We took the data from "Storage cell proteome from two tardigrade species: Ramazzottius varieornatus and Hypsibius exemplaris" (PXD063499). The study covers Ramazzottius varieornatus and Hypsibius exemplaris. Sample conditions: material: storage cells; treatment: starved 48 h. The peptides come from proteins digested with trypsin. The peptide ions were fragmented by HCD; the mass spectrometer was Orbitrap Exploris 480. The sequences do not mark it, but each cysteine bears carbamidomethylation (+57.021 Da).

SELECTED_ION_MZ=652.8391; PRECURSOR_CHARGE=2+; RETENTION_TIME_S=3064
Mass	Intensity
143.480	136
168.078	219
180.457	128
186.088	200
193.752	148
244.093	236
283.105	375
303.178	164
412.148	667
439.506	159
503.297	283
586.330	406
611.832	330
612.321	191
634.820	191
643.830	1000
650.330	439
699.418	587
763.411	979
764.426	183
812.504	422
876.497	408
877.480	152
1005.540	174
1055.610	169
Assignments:
| m/z | ion |
|---|---|
| 303.178 | y2 +QR |
| 503.297 | y4 +TV |
| 650.330 | y5 +M(+15.99) |
| 763.411 | y6 +I |
| 876.497 | y7 +I |
| 1005.540 | y8 +E |
| 186.088 | b2 +QG |
| 586.330 | y5-CH4SO |
| 699.418 | y6-CH4SO |
| 812.504 | y7-CH4SO |
| 168.078 | b2-H2O |
| 283.105 | b3-NH3 |
| 412.148 | b4-NH3 |
| 643.830 | prec-H2O^2 |
| 244.093 | internal-NE |
Rank 1: QGNEIIM(+15.99)TVQR
Conf.: 90%
Formula: C53H93N17O19S | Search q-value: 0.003 | Residues whose order the peaks leave open: Q1-G2, T8-V9, Q10-R11